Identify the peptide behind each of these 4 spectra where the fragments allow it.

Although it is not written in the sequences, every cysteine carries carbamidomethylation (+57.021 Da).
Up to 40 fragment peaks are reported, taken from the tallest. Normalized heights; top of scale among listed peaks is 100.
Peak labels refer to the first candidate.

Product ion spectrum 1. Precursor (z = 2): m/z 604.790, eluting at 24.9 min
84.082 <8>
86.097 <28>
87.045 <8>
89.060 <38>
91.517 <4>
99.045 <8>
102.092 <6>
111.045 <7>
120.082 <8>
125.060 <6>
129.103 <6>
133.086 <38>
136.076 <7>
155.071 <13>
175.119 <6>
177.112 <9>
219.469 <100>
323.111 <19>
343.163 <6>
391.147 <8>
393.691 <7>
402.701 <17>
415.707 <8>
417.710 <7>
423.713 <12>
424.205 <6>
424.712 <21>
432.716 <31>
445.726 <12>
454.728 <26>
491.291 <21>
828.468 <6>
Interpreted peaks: no assignments
Call: no peptide assigned
Neutral mass: 1207.565 Da

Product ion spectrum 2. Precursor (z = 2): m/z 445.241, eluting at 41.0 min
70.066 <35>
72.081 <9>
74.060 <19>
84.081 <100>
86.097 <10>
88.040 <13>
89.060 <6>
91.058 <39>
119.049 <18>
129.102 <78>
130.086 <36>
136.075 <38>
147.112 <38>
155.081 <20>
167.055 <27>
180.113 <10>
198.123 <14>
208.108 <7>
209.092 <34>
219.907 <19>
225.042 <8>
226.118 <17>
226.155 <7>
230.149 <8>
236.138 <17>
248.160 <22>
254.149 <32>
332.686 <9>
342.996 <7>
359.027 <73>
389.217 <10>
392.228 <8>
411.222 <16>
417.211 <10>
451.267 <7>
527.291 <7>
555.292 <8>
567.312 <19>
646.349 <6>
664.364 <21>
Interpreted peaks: no assignments
Call: unknown
Neutral mass: 888.467 Da

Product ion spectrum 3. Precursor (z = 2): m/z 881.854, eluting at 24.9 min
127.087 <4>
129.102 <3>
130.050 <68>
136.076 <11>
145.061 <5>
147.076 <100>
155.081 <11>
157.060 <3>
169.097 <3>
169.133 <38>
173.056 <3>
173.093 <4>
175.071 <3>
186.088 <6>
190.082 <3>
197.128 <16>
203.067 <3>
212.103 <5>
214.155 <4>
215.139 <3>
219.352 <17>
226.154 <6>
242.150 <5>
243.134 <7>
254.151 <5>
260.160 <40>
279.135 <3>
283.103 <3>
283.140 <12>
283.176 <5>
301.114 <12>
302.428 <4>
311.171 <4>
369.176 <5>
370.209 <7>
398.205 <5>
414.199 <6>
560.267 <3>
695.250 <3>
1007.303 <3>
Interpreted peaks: no assignments
Call: unidentified
Neutral mass: 1761.693 Da

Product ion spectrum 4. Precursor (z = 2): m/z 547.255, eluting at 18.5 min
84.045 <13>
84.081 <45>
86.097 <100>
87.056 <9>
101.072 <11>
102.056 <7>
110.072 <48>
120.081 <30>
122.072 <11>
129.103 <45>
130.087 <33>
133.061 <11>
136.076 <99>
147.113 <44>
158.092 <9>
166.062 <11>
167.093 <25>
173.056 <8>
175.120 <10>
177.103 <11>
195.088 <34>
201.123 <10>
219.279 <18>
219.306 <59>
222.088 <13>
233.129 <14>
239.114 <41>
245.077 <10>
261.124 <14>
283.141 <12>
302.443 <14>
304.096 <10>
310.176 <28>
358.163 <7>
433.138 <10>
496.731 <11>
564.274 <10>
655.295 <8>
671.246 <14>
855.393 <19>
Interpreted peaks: no assignments
Call: unidentified
Neutral mass: 1092.495 Da

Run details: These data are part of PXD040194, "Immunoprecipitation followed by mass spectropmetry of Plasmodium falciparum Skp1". The sample originates from Plasmodium falciparum 3D7. Saponin-isolated asexual parasites lysed in NP-40 buffer; GFP-Trap immunoprecipitation; SDS elution, short-stacked SDS-PAGE band, in-gel trypsin digestion; LC-MS/MS on Q Exactive HF with HCD fragmentation; Proteome Discoverer/Sequest HT results. Proteins were proteolysed with trypsin. Acquisition: HCD on Q Exactive HF.